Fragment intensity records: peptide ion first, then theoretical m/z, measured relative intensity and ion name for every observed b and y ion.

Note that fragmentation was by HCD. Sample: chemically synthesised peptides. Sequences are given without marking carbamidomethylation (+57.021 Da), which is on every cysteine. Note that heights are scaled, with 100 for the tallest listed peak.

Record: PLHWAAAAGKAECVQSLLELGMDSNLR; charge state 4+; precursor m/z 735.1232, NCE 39
175.119 62 y1
211.144 37 b2
288.203 10 y2
348.203 31 b3
374.200 6 b7++
402.246 14 y3
455.224 7 b13+++
489.278 62 y4
534.282 14 b4
602.317 7 b12++
604.305 42 y5
605.319 24 b5
676.357 19 b6
682.332 18 b13++
731.867 16 b14++
747.394 21 b7
792.367 100 y7
795.896 9 b15++
818.431 15 b8
839.412 18 b16++
875.452 12 b9
905.451 30 y8
1034.494 21 y9
1147.578 12 y10

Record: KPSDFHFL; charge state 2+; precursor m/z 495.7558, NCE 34
132.102 12 y1
226.155 20 b2
279.170 71 y2
313.187 1 b3
339.666 1 y5++
356.674 100 b6++
416.229 47 y3
428.214 15 b4
430.208 21 b7++
431.708 38 y7++
563.298 14 y4
575.282 35 b5
678.325 5 y5
712.341 57 b6
765.357 18 y6
859.410 2 b7
862.409 56 y7

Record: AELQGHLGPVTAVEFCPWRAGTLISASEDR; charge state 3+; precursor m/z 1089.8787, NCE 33
175.119 49 y1
201.087 24 b2
290.146 20 y2
314.171 8 b3
499.251 8 b5
636.310 55 b6
664.290 5 y6
749.394 46 b7
779.902 8 y14++
806.416 18 b8
933.452 17 y16++
997.973 8 y17++
1002.537 5 b10
1047.507 7 y18++
1048.527 10 y10
1083.026 6 y19++
1119.564 8 y11
1133.550 8 y20++
1231.610 38 y22++
1260.121 100 y23++
1316.663 41 y24++
1413.703 8 y26++

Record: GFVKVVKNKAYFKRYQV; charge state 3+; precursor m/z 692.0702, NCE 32
205.097 60 b2
304.166 17 b3
420.740 9 y6++
500.819 17 b9++
502.272 11 y7++
531.329 31 b5
536.337 19 b10++
537.790 9 y8++
565.309 19 y4
601.838 14 y9++
617.869 9 b11++
630.397 15 b6
658.859 18 y10++
693.404 27 y5
722.907 50 y11++
772.441 77 y12++
821.975 99 y13++
840.473 42 y6
886.023 100 y14++
935.557 30 y15++
1003.536 80 y7
1074.573 69 y8
1202.668 14 y9

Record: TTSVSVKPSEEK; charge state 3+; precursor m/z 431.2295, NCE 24
147.113 5 y1
203.103 21 b2
276.155 8 y2
295.145 9 y5++
359.193 4 y6++
408.727 5 y7++
452.243 18 y8++
501.777 13 y9++
545.293 100 y10++
589.283 14 y5
595.817 33 y11++
717.378 6 y6
903.478 8 y8

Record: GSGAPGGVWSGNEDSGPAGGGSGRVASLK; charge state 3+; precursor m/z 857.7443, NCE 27
145.061 2 b2
147.113 4 y1
202.082 12 b3
260.197 1 y2
273.119 31 b4
347.229 3 y3
370.172 4 b5
418.266 2 y4
427.194 3 b6
466.270 1 y10++
484.215 2 b7
494.780 3 y11++
578.825 6 y13++
583.283 9 b8
607.336 4 y14++
650.852 11 y15++
708.365 3 y16++
730.457 1 y7
769.363 2 b9
772.887 3 y17++
829.908 4 y18++
856.395 1 b10
858.419 99 y19++
874.510 1 y9
901.935 29 y20++
913.416 1 b11
931.532 3 y10
988.553 5 y11
994.975 51 y21++
1044.509 7 y22++
1059.591 2 y12
1073.020 9 y23++
1101.530 15 y24++
1150.057 100 y25++
1156.643 3 y13
1185.575 1 y26++
1213.665 2 y14
1214.086 1 y27++
1300.697 5 y15
1415.724 1 y16
1802.863 1 y20

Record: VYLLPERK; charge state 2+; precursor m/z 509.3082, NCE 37
147.113 1 y1
263.139 83 b2
265.158 8 y4++
303.214 10 y2
321.700 3 y5++
376.223 15 b3
432.257 2 y3
459.774 1 y7++
529.309 100 y4
642.393 50 y5
755.477 81 y6
918.541 18 y7

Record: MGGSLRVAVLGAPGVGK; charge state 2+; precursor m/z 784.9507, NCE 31
147.113 31 y1
204.134 54 y2
303.203 10 y3
360.224 8 y4
457.277 100 y5
585.336 11 y7
602.308 6 b6
698.420 8 y8
701.376 4 b7
772.413 5 b8
871.482 19 b9
984.566 17 b10
1041.587 19 b11
1112.625 83 b12
1266.699 17 b14
1365.767 10 b15
1422.789 6 b16